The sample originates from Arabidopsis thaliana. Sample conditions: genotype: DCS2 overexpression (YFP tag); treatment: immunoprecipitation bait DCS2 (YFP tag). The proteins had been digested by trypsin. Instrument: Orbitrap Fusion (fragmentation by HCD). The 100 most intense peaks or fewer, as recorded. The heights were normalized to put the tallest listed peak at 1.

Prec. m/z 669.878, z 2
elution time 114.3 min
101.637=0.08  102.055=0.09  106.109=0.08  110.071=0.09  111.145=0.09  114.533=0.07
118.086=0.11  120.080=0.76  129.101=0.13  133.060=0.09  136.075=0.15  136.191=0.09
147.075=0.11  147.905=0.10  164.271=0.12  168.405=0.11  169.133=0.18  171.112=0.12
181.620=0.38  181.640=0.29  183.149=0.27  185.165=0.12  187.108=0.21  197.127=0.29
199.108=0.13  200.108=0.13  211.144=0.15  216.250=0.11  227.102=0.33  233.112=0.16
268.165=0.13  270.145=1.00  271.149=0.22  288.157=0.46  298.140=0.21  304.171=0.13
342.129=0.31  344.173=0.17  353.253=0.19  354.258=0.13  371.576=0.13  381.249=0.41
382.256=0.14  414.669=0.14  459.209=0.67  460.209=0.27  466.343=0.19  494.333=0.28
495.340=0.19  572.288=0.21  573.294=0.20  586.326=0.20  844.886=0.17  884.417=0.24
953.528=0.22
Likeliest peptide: SSLVPIGLLPEDV
Chance of being right: 90%
Modified residues: none; Elemental formula: C61H103N13O20; Theoretical neutral mass: 1337.7442 Da; Explained intensity: 40%; Bond coverage: 5 of 12; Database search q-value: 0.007; Residues whose order the peaks leave open: S1-L3, V4-L8, P10-E11
Identified fragments: 102.06: Imm-E | 118.09: y1 | 147.08: a2 | 233.11: y2 | 268.17: PIG internal | 270.15: b3-H2O | 271.15: b3-H2O 13C | 288.16: b3 | 342.13: PED internal | 381.25: PIGL internal | 382.26: PIGL internal 13C | 459.21: y4 | 460.21: y4 13C | 494.33: PIGLL internal | 495.34: PIGLL internal 13C | 572.29: y5